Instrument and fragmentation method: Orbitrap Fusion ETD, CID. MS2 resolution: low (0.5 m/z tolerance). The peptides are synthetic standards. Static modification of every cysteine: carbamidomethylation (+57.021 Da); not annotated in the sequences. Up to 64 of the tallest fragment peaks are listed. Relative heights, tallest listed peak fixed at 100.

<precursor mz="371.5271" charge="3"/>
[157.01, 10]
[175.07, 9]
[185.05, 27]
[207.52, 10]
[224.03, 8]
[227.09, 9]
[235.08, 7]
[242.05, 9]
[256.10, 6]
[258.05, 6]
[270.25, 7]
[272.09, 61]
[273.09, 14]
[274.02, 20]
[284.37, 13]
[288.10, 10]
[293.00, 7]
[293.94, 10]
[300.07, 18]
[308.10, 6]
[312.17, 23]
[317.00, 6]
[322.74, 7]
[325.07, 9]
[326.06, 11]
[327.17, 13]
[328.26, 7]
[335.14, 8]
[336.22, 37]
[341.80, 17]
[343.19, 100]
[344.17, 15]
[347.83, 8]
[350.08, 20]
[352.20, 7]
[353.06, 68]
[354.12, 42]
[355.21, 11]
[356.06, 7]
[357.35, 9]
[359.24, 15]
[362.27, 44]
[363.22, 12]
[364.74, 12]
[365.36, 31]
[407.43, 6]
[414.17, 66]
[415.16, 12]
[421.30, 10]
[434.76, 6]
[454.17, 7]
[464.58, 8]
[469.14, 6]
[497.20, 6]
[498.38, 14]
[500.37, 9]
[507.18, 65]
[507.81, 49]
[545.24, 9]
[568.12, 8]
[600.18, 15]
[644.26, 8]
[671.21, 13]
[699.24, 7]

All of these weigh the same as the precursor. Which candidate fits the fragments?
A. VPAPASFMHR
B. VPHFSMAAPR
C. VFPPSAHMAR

Answer: B
Counting the matched b and y ions gives 5 for A, 14 for B and 6 for C.

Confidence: near certain
Peak labels:
  157.01 y1-H2O
  175.07 y1
  272.09 y2
  325.07 y3-H2O
  343.19 y3
  350.08 b6 2+
  414.17 y4
  415.16 y4 13C
  421.30 b8 2+
  507.18 y9 2+
  545.24 y5
  568.12 b5
  699.24 b6